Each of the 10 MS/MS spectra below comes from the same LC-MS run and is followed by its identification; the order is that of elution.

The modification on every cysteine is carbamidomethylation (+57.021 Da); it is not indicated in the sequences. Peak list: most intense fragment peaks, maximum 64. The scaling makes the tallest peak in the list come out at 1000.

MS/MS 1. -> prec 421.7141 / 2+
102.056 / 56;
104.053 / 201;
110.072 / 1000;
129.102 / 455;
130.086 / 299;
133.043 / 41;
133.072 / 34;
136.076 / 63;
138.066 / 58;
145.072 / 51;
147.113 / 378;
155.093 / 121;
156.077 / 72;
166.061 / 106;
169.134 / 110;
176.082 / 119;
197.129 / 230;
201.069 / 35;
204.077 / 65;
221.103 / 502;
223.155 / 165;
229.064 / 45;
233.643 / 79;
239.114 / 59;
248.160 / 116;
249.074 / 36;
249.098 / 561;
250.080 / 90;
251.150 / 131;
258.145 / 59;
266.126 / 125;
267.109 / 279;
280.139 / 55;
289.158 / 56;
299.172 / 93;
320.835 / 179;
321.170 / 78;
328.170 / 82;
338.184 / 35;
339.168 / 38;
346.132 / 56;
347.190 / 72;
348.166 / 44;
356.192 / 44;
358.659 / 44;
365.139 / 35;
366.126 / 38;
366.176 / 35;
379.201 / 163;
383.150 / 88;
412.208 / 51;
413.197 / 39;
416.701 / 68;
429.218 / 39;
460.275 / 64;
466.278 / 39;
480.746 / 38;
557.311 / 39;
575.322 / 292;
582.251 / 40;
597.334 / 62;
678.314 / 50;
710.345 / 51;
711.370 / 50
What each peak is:
- 110.072: imm. H
- 129.102: y1-H2O
- 147.113: y1
- 130.086: y1-NH3
- 104.053: imm. M
- 299.172: y5 2+
- 383.150: b3
- 347.190: y3
- 460.275: y4
- 597.334: y5
- 258.145: y2-H2O
- 102.056: imm. E
- 711.370: y6
- 678.314: b6-H2O
- 229.064: b2-NH3
- 356.192: y6 2+
- 413.197: prec-NH3 2+
- 366.126: b3-NH3
- 365.139: b3-H2O
Best match: MNHLAEK [high, 99%]
Modified residues: none | Formula: C35H59N11O11S | Theoretical neutral mass: 841.4116 Da | Share of listed intensity explained: 40% | Bond coverage: 5 of 6 | Protein match: Lipocalin (LIPO, B5X6W0) | Species: Salmo salar | Stretches of unproven order: A5-E6

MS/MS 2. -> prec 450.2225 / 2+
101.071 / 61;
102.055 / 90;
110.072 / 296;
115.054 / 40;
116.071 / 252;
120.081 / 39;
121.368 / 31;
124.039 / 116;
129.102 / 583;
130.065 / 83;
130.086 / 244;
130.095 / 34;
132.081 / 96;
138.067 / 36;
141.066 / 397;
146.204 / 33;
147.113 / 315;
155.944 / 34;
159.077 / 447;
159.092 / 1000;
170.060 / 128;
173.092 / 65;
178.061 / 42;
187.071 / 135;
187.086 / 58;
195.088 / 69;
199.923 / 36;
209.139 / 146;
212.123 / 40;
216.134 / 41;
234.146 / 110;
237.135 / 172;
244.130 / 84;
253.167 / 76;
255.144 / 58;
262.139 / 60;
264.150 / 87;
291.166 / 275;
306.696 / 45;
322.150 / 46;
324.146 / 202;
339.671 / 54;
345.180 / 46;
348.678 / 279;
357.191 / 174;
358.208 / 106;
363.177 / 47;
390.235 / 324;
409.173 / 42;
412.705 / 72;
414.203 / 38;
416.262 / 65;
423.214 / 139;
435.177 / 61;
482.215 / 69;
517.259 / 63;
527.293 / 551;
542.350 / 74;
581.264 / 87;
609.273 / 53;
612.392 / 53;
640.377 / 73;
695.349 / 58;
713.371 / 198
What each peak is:
- 159.092: imm. W
- 129.102: y1-H2O
- 527.293: y5
- 159.077: a2
- 390.235: y4
- 147.113: y1
- 110.072: imm. H
- 348.678: y6-NH3 2+
- 291.166: y3
- 130.086: y1-NH3
- 324.146: int. WH
- 713.371: y6
- 357.191: y6 2+
- 237.135: int. HV
- 209.139: int. HV-CO
- 423.214: int. WHV
- 187.071: b2
- 234.146: y2
- 102.055: imm. E
- 264.150: y5 2+
- 244.130: int. VGS
- 412.705: y7-H2O 2+
- 255.144: y5-H2O 2+
- 609.273: b5
- 216.134: y2-H2O
Best match: GEWHVGSK [high, 99%]
Modified residues: none | Formula: C40H58N12O12 | Theoretical neutral mass: 898.4297 Da | Share of listed intensity explained: 68% | Bond coverage: 6 of 7 | Protein match: Complement component C6 (CO6, C0H9G0) | Species: Salmo salar | Stretches of unproven order: G1-E2

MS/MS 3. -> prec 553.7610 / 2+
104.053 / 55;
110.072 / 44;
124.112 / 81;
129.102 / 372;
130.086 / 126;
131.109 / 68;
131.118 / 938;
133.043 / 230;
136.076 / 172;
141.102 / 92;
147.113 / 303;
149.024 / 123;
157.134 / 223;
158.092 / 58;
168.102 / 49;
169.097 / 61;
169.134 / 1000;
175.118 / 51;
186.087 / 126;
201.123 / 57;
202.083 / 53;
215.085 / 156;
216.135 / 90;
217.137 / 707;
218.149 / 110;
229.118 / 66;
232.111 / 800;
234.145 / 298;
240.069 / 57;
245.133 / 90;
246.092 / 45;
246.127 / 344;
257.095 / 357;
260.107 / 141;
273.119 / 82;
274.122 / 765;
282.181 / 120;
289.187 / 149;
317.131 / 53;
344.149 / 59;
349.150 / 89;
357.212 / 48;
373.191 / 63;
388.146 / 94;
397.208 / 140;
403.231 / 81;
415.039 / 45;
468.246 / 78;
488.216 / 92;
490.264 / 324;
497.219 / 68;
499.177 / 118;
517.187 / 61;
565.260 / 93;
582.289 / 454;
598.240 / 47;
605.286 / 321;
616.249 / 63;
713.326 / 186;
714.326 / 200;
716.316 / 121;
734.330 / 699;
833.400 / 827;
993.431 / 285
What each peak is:
- 833.400: y8
- 274.122: b2
- 734.330: y7
- 129.102: y1-H2O
- 246.127: a2
- 490.264: y5
- 605.286: y6
- 147.113: y1
- 993.431: y9
- 133.043: imm. C(cam)
- 289.187: y3
- 130.086: y1-NH3
- 716.316: y7-H2O
- 218.149: y2
- 388.146: int. DSNA
- 488.216: y9-H2O 2+
- 273.119: int. SNA
- 403.231: y4
- 497.219: y9 2+
- 373.191: b3
- 201.123: y2-NH3
Best match: ICVEDSNAAK [high, 99%]
Modified residues: only the fixed ones | Formula: C44H75N13O18S | Theoretical neutral mass: 1105.5074 Da | Share of listed intensity explained: 41% | Bond coverage: 9 of 9 | Protein match: Uncharacterized protein (LOC106570873, A0ABM3CXL7) | Species: Salmo salar | Stretches of unproven order: none

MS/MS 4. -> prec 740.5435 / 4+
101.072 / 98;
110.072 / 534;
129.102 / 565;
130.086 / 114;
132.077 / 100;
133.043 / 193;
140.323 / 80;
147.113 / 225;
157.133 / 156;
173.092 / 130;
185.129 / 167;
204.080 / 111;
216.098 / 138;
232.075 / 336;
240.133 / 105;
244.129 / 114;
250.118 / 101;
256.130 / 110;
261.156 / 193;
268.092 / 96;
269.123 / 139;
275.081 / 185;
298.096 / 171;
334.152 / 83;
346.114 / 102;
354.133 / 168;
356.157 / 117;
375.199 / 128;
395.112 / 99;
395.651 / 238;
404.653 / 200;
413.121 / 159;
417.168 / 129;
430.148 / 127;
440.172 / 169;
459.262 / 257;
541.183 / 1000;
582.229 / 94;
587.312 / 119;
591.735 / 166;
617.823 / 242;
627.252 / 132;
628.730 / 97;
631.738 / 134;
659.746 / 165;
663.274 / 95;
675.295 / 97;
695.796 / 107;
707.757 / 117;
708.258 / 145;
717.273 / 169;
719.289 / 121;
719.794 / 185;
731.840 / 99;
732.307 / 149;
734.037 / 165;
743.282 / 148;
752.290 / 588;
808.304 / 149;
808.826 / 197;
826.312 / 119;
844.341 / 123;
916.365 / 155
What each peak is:
- 541.183: b4
- 752.290: y13 2+
- 129.102: y1-H2O
- 110.072: imm. H
- 232.075: int. CA
- 147.113: y1
- 404.653: b7-H2O 2+
- 808.826: y14 2+
- 261.156: y2
- 133.043: imm. C(cam)
- 275.081: int. NC
- 719.794: b13-H2O 2+
- 298.096: b2
- 440.172: y11 3+
- 354.133: b6-H2O 2+
- 185.129: int. AI
- 659.746: y11 2+
- 413.121: b3
- 157.133: int. AI-CO
- 808.304: b7-H2O
- 743.282: y13-H2O 2+
- 708.258: y12-NH3 2+
- 216.098: int. TN
- 173.092: int. TA
- 375.199: y3
- 844.341: y15 2+
- 826.312: b7
- 707.757: y12-H2O 2+
- 130.086: y1-NH3
- 244.129: y2-NH3
- 204.080: int. CA-CO
- 395.112: b3-H2O
- 101.072: imm. Q
Best match: HCDQPSTATNCAIANGGCDHECQNNK [fairly high, 90%]
Modified residues: only the fixed ones | Formula: C112H175N41O46S4 | Theoretical neutral mass: 2958.1498 Da | Share of listed intensity explained: 65% | Bond coverage: 11 of 25 | Protein match: Vitamin K-dependent protein C (proc, A0A1S3LUK3) | Species: Salmo salar | Stretches of unproven order: H1-C2, P5-T7, A8-C11, A14-N15, G16-Q23

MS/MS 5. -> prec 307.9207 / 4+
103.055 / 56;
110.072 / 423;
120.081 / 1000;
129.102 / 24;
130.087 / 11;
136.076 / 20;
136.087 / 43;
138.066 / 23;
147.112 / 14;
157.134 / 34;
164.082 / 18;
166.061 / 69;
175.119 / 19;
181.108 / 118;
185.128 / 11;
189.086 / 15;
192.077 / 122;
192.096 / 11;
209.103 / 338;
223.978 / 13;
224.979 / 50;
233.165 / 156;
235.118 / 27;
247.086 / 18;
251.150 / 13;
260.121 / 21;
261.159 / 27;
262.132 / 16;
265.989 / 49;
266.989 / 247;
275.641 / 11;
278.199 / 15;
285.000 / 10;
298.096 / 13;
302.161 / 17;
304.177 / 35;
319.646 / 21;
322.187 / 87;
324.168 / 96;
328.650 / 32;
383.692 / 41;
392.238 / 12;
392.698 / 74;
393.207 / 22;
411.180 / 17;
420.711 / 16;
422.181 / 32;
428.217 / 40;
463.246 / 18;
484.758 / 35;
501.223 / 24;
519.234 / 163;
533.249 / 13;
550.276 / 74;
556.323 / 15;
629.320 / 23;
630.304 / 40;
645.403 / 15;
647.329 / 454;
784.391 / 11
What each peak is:
- 120.081: imm. F
- 647.329: y5
- 110.072: imm. H
- 209.103: int. AH
- 233.165: a2
- 181.108: int. AH-CO
- 324.168: y5 2+
- 322.187: int. LAH
- 550.276: y4
- 392.698: y6 2+
- 383.692: y6-H2O 2+
- 630.304: y5-NH3
- 428.217: y7 2+
- 484.758: y8 2+
- 157.134: int. LA-CO
- 235.118: int. HP
- 261.159: b2
- 129.102: y1-H2O
- 501.223: int. PSCR
- 629.320: y5-H2O
- 463.246: y3
- 262.132: y6 3+
- 147.112: y1
- 533.249: y4-NH3
- 784.391: y6
- 130.087: y1-NH3
- 275.641: y4 2+
- 185.128: int. LA
Best match: LFLAHPSCRK [high, 99%]
Modified residues: only the fixed ones | Formula: C55H89N17O13S | Theoretical neutral mass: 1227.6546 Da | Share of listed intensity explained: 72% | Bond coverage: 7 of 9 | Stretches of unproven order: L1-F2, C8-R9

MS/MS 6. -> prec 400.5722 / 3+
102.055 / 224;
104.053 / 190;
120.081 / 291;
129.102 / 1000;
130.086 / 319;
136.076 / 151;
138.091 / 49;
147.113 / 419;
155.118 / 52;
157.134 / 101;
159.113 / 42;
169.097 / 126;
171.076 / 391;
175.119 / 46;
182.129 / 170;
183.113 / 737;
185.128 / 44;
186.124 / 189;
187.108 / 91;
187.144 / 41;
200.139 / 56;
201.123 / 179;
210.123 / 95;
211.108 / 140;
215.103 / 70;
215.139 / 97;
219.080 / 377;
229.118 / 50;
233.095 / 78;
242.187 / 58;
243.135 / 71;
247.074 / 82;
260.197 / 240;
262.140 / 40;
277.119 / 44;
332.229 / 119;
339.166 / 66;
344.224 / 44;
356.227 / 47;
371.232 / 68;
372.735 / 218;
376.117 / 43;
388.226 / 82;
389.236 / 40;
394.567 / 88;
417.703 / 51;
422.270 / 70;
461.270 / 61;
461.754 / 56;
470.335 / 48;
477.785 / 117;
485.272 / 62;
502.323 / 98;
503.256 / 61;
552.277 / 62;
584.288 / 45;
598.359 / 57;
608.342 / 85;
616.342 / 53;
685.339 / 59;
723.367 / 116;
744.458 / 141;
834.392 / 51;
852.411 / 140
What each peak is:
- 129.102: y1-H2O
- 147.113: y1
- 130.086: y1-NH3
- 260.197: y2
- 102.055: imm. E
- 372.735: y7 2+
- 744.458: y7
- 211.108: b2-NH3
- 477.785: y9-H2O 2+
- 502.323: y4
- 210.123: b2-H2O
- 394.567: prec-H2O 3+
- 422.270: y8 2+
- 371.232: y3-H2O
- 339.166: b3-H2O
- 552.277: b6-H2O
- 242.187: y2-H2O
- 200.139: a2
- 461.754: b9-H2O 2+
- 356.227: int. GGKL
- 344.224: y6 2+
- 389.236: y3
Best match: QVEVGGKLELK [high, 99%]
Modified residues: none | Formula: C53H94N14O17 | Theoretical neutral mass: 1198.6921 Da | Share of listed intensity explained: 43% | Bond coverage: 7 of 10 | Protein match: Complement component C8 alpha chain (c8a, A0A1S3LZ65) | Species: Salmo salar | Stretches of unproven order: Q1-E3, G6-K7
Likely co-fragmented peptide: VDMEDFEGKK [z=3] - b2 215.103, y3 332.229, y4 461.270, y5 608.342, y6 723.367, y7 852.411

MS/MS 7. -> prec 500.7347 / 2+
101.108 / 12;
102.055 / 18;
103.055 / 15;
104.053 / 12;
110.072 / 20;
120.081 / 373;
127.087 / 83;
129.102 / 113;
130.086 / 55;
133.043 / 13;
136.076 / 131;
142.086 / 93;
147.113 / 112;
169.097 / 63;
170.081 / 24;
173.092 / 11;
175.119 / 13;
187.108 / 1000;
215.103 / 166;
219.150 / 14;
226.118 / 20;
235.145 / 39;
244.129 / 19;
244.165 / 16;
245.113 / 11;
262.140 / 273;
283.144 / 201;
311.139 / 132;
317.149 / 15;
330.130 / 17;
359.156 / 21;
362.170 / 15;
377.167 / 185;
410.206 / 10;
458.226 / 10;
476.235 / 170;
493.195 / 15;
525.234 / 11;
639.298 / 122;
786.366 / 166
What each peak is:
- 187.108: a2
- 120.081: imm. F
- 262.140: y2
- 283.144: int. FY-CO
- 377.167: y3
- 476.235: y4
- 215.103: b2
- 786.366: y6
- 311.139: int. FY
- 136.076: imm. Y
- 639.298: y5
- 129.102: y1-H2O
- 147.113: y1
- 130.086: y1-NH3
- 359.156: y3-H2O
- 244.129: y2-H2O
- 330.130: int. VDD
- 362.170: b3
- 493.195: int. YVDD
- 101.108: imm. K
- 525.234: b4
- 245.113: y2-NH3
- 410.206: int. VFY
- 458.226: y4-H2O
Best match: DVFYVDDK [high, 99%]
Modified residues: none | Formula: C46H65N9O16 | Theoretical neutral mass: 999.4549 Da | Share of listed intensity explained: 88% | Bond coverage: 6 of 7 | Protein match: Alpha-2-antiplasmin isoform X1 (LOC106612935, A0A1S3T0F6) | Species: Salmo salar | Stretches of unproven order: D1-V2

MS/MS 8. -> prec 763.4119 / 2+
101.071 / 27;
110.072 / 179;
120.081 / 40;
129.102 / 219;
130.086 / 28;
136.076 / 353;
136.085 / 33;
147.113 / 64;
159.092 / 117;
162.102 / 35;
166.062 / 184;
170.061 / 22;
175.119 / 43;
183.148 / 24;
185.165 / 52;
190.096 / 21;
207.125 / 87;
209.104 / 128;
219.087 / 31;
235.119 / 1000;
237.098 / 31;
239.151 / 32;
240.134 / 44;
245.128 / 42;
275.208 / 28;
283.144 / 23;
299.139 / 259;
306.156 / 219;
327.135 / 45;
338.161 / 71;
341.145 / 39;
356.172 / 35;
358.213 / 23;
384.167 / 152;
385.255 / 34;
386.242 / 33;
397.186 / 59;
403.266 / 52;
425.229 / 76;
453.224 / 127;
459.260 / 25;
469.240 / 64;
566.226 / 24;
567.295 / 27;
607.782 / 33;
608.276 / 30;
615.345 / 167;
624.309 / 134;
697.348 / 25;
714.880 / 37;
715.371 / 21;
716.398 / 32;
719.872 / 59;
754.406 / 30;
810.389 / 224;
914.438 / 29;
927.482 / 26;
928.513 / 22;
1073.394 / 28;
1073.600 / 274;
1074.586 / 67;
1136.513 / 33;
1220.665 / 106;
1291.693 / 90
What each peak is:
- 235.119: b2
- 1073.600: y9
- 306.156: b3
- 129.102: y1-H2O
- 110.072: imm. H
- 615.345: y5
- 209.104: int. HA
- 453.224: b4
- 1220.665: y10
- 1291.693: y11
- 207.125: a2
- 425.229: a4
- 469.240: int. PDQK
- 147.113: y1
- 403.266: y3
- 245.128: int. FP
- 120.081: imm. F
- 341.145: int. PDQ
- 714.880: y12 2+
- 356.172: int. HAF
- 385.255: y3-H2O
- 386.242: y3-NH3
- 716.398: y6
- 754.406: prec-H2O 2+
- 130.086: y1-NH3
- 275.208: y2
- 101.071: imm. Q
- 697.348: b6
- 459.260: int. PFLT
- 358.213: int. PFL
Best match: PHAFPFLTPDQKK [high, 99%]
Modified residues: none | Formula: C73H108N18O18 | Theoretical neutral mass: 1524.8089 Da | Share of listed intensity explained: 58% | Bond coverage: 10 of 12 | Stretches of unproven order: P5-F6, P9-D10

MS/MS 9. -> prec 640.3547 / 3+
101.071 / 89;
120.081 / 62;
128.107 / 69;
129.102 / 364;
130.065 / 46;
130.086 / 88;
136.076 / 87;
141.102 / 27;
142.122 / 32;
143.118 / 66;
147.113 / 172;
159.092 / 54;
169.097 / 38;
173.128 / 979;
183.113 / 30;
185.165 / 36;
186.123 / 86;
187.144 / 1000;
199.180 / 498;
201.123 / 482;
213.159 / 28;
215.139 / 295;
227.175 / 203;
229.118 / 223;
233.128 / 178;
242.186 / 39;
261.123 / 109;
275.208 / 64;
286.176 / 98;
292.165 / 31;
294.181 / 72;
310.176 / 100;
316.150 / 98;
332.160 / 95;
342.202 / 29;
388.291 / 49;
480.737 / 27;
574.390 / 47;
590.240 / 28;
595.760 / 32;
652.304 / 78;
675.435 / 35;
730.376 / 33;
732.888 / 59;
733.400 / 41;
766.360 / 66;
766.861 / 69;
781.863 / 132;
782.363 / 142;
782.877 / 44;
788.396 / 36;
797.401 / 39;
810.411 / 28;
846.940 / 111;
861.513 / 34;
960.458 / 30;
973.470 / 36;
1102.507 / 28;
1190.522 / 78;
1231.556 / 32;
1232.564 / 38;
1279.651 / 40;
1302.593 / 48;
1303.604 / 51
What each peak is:
- 199.180: a2
- 129.102: y1-H2O
- 227.175: b2
- 147.113: y1
- 846.940: y15 2+
- 130.086: y1-NH3
- 275.208: y2
- 732.888: y13 2+
- 159.092: imm. W
- 388.291: y3
- 574.390: y5
- 1279.651: y11
- 797.401: y14 2+
- 788.396: y14-H2O 2+
- 675.435: y6
- 861.513: y7
- 342.202: int. IVE
Best match: IIVEGKDTSDWTSVLKK [high, 99%]
Modified residues: none | Formula: C86H143N21O28 | Theoretical neutral mass: 1918.0411 Da | Share of listed intensity explained: 26% | Bond coverage: 10 of 16 | Protein match: EGF-like domain-containing protein (LOC106606371, A0A1S3S0Q1) | Species: Salmo salar | Stretches of unproven order: G5-K6, D7-D10, S13-V14
Likely co-fragmented peptide: TLAAPYAEEYKEQMFK [z=3] - b2 215.139, b3 286.176, y2 294.181, y6 810.411, y9 1231.556, y10 1302.593

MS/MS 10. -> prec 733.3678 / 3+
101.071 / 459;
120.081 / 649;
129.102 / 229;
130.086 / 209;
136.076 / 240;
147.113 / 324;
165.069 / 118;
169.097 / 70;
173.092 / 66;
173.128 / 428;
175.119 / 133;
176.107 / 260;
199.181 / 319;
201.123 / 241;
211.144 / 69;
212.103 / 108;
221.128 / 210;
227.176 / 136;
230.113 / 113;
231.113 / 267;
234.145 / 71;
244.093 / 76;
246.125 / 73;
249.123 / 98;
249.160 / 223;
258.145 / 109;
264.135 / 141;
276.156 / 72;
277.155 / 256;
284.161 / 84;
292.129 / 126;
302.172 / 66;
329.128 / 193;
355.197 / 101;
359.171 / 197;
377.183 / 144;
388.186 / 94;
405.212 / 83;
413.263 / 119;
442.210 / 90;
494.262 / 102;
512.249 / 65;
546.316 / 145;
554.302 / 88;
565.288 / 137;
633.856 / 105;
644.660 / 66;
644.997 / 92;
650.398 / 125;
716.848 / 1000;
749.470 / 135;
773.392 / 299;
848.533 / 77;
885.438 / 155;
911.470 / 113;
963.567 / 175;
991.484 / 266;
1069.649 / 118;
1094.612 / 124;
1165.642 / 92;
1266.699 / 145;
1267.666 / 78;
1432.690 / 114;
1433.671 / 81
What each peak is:
- 716.848: y12 2+
- 120.081: imm. F
- 101.071: imm. Q
- 147.113: y1
- 199.181: int. IL-CO
- 773.392: y13 2+
- 231.113: b2-H2O
- 991.484: y8
- 277.155: int. YI
- 136.076: imm. Y
- 129.102: y1-H2O
- 249.160: int. YI-CO
- 221.128: a2
- 130.086: y1-NH3
- 359.171: b3-H2O
- 329.128: int. PAC
- 377.183: b3
- 264.135: int. QY-CO
- 227.176: int. IL
- 292.129: int. QY
- 1432.690: y12
- 911.470: y15 2+
- 230.113: int. TQ
- 258.145: y2-H2O
- 212.103: int. TQ-H2O
- 494.262: y4
- 249.123: b2
- 442.210: int. LPAC
- 405.212: int. QYI
- 276.156: y2
- 169.097: int. PA
- 211.144: int. LP
Best match: FTQYILPACLPERDFAEK [fairly high, 90%]
Modified residues: only the fixed ones | Formula: C101H152N24O29S | Theoretical neutral mass: 2197.0878 Da | Share of listed intensity explained: 64% | Bond coverage: 8 of 17 | Protein match: coagulation factor Xa (f10, A0A1S3MXE9) | Species: Salmo salar | Stretches of unproven order: F1-T2, Y4-I5, P7-L10, P11-D14, F15-A16

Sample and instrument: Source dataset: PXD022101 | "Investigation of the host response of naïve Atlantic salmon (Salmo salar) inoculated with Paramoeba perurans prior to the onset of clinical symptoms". Taxon: Salmo salar. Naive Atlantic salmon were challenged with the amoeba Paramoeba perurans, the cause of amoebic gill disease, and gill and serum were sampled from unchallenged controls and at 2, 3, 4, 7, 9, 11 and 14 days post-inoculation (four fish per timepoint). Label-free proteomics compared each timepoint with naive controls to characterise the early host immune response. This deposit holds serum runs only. Recorded for this sample: material: blood serum. Digest: trypsin. Instrument and fragmentation method: Q Exactive, HCD.